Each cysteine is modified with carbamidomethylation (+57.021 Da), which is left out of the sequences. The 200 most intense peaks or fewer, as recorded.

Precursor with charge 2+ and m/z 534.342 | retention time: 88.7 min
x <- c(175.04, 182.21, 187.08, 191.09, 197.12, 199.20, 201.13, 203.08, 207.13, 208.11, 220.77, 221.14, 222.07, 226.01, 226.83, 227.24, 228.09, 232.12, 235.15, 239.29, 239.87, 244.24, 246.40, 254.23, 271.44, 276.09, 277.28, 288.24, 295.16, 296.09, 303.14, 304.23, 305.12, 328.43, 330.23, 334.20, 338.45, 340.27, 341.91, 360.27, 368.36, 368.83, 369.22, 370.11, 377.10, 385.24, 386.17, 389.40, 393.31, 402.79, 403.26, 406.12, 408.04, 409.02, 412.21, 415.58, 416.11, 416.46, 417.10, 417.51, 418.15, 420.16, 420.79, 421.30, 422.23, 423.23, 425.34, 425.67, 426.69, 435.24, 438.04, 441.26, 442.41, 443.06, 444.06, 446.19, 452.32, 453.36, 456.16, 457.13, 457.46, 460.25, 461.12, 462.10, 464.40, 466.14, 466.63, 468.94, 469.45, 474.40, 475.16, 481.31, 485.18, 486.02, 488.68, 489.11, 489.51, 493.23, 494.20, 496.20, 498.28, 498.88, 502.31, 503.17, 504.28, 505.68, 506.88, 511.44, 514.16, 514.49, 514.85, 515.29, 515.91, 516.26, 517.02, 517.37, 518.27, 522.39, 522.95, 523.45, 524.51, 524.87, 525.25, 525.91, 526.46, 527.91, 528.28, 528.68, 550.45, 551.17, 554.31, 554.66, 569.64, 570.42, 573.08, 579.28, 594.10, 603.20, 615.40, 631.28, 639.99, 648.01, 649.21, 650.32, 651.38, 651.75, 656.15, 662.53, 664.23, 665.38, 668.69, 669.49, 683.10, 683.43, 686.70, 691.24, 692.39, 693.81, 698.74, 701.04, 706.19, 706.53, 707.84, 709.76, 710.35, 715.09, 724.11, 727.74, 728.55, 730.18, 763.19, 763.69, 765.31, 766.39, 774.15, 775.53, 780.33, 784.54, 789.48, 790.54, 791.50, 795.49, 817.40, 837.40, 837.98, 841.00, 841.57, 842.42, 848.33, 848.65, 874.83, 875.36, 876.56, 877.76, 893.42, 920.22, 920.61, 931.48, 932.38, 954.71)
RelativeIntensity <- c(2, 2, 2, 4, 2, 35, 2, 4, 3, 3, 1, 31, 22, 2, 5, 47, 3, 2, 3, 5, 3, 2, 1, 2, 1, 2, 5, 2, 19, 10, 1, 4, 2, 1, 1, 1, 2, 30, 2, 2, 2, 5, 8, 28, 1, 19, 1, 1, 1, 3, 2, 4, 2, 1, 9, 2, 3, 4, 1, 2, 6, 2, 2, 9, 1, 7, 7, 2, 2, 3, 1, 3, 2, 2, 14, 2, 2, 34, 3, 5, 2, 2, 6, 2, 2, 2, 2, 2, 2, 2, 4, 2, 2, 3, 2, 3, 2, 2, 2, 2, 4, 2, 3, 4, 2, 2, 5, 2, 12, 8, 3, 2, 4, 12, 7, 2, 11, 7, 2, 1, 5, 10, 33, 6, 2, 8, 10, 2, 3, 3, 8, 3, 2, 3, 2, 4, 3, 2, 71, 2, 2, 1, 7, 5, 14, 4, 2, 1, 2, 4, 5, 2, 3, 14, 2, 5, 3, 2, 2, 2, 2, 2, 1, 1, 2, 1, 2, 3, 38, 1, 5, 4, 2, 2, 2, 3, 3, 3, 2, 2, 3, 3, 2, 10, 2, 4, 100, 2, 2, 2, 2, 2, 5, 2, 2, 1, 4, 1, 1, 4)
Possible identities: {"IILLTEPLR": 0.99}
Modified residues: none
Chemical formula: C50H90N12O13
Theoretical neutral mass: 1066.6750 Da
Backbone bonds with an ion: 8 of 8
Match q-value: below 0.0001
From protein: V-SNARE coiled-coil homology domain-containing protein (AB1Y20_015603, A0AB34K0P1)
Protein's organism: Prymnesium parvum
Neutral mass: 1066.669 Da
Peak identities: 841.57 (y7), 615.40 (y5), 227.24 (b2), 728.55 (y6), 199.20 (a2), 453.36 (b4), 525.25 (p-H2O(2+)), 340.27 (b3), 385.24 (y3), 683.43 (b6), 421.30 (y7(2+)), 554.31 (b5), 954.71 (y8), 175.04 (y1), 288.24 (y2), 842.42 (y7 M+1), 386.17 (y3 M+1)

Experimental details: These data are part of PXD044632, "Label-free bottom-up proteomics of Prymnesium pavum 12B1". Source species: Prymnesium parvum. The sample: strain: 12B1; material: lyophilized cell pellet; extract: tryptic peptides (urea/SDS lysate). The peptides result from digestion with trypsin. The instrument in this experiment was Orbitrap Fusion; ions were fragmented by CID. MS2 resolution: low (0.5 m/z tolerance).